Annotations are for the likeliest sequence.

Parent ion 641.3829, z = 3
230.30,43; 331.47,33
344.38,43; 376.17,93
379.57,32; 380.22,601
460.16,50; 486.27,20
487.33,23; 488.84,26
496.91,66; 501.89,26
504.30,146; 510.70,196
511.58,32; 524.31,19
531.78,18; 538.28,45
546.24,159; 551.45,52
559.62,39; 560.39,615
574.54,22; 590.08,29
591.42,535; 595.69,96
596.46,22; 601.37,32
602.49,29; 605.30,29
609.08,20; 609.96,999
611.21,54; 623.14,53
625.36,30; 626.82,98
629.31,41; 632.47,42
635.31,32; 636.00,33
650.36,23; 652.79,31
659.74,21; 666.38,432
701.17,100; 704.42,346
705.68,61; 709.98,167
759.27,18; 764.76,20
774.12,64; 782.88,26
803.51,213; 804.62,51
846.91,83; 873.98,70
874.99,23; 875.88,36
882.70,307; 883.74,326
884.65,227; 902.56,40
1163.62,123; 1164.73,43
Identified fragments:
ion	m/z
b7^2+	609.96
b6^2+	560.39
b3^2+	380.22
y3	591.42
b8^2+	666.38
y4	704.42
y5	803.51
b5^2+	510.70
b9^2+	709.98
y10^3+	546.24
y2	504.30
y8	1163.62
b9-H2O^2+	701.17
y1	376.17
b10^2+	774.12
y5 13C	804.62
y8 13C	1164.73
y6	902.56
y2-NH3	487.33
y2-H2O	486.27
Proposed peptides:
* [TMT6plex]-GK[TMT6plex]DC[Carbamidomethyl]TVVISQK[TMT6plex], almost certain, 99%
Calculated mass: 1921.1275 Da
Order taken from the database: K2-D3, C4-T5

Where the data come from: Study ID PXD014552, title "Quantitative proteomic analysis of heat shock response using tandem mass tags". This sample is of Saccharomyces cerevisiae origin. Reduction (TCEP), alkylation (iodoacetamide), chloroform-methanol cleanup, trypsin digestion, Sep-Pak desalting, TMT 2-plex labelling, basic-pH C18 fractionation into super-fractions, nano-LC C18 on Orbitrap Fusion/Lumos with CID MS2 ion trap and SPS-HCD MS3 (multinotch). Sample details: run type: fraction series; method: TMT 2-plex, multinotch SPS-MS3, Orbitrap Fusion; fraction: super-fraction 9. MS2 resolution: low (0.5 m/z tolerance).